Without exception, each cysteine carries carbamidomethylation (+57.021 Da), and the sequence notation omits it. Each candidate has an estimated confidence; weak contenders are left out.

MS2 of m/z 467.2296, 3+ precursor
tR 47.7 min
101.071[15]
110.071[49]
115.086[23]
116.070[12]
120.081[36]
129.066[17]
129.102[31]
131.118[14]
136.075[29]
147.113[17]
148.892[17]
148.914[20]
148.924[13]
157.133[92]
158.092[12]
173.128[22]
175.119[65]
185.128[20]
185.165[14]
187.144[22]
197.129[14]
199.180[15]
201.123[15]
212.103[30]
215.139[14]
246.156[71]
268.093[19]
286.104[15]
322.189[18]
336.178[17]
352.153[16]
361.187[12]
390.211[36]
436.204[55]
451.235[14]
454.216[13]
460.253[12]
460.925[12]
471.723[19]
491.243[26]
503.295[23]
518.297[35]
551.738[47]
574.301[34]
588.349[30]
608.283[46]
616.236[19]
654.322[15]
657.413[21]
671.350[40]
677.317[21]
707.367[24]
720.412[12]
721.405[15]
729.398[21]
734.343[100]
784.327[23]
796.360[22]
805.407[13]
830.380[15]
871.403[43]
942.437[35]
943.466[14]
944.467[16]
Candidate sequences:
  AILCAHGWMANR - secure
Modified residues: only the fixed ones
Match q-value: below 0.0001
Protein: Uncharacterized protein (TGME49_256840, S8F3I2)
Species: Toxoplasma gondii
Order taken from the database: A1-I2, M9-N11
Assigned peaks: 110.071 is imm H; 157.133 is a2; 158.092 is y1-NH3; 175.119 is y1; 185.128 is b2; 436.204 is y7++; 471.723 is y8++; 491.243 is y4; 551.738 is y9++; 608.283 is y10++; 677.317 is y5; 734.343 is y6; 871.403 is y7; 942.437 is y8
Likely also present: SFDHEPALLGSAR (3+, m/z 467.24): 246.156 is y2; 390.211 is y4; 503.295 is y5; 616.236 is b5; 784.327 is b7

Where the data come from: Origin (species): Toxoplasma gondii ME49. Conditions of this sample: strain: ME49; extract: in-gel tryptic digest. Enzymatic digestion was performed using trypsin. Run on Orbitrap Eclipse.